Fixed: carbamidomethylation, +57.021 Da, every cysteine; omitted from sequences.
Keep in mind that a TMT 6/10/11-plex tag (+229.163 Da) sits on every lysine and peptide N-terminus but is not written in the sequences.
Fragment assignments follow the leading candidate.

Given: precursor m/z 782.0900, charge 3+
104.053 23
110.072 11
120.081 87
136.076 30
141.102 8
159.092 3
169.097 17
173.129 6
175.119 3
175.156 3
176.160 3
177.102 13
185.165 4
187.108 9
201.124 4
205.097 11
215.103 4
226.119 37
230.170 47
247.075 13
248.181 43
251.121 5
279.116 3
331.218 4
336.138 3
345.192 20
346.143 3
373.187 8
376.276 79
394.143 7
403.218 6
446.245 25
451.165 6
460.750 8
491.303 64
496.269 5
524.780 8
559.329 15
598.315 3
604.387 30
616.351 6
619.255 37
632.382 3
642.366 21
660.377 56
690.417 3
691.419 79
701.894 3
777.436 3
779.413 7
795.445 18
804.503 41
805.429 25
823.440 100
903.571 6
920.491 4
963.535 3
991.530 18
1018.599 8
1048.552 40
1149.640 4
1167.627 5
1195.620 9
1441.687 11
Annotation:
376.276	y1 +K
491.303	y2 +D
604.387	y3 +I
691.419	y4 +S
804.503	y5 +I
903.571	y6 +V
1018.599	y7 +D
1149.640	y8 +M
331.218	b1 +T
446.245	b2 +D
559.329	b3 +I
660.377	b4 +T
823.440	b5 +Y
920.491	b6 +P
991.530	b7 +A
1048.552	b8 +G
1195.620	b9 +F
1441.687	b11 +MD
642.366	b4-H2O
805.429	b5-H2O
632.382	a4
795.445	a5
963.535	a7
1167.627	a9
141.102	internal PA-CO
169.097	internal PA
173.129	internal IS-CO
177.102	internal GF-CO
187.108	internal DV-CO
201.124	internal IS
205.097	internal GF
215.103	internal DV
226.119	internal PAG
247.075	internal MD
251.121	internal FM-CO
279.116	internal FM
336.138	internal GFM
346.143	internal MDV
373.187	internal PAGF
394.143	internal FMD
451.165	internal GFMD
619.255	internal PAGFMD
104.053	immonium M
120.081	immonium F
136.076	immonium Y
230.170	cleaved tag
Best candidate: TDITYPAGFMDVISIDK
Conf.: 0.99
Not ruled out: none close
Mass error: +1.9 ppm
Intensity explained: 88%
Bond coverage: 16 of 16
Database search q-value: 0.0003
From protein: Small ribosomal subunit protein eS4, X isoform (RPS4X, P62701)
Order not fixed by the main ion series: none

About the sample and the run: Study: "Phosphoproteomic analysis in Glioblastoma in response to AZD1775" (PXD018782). The sample originates from Homo sapiens. Digestion of the proteins employed trypsin. The spectra were recorded with HCD fragmentation.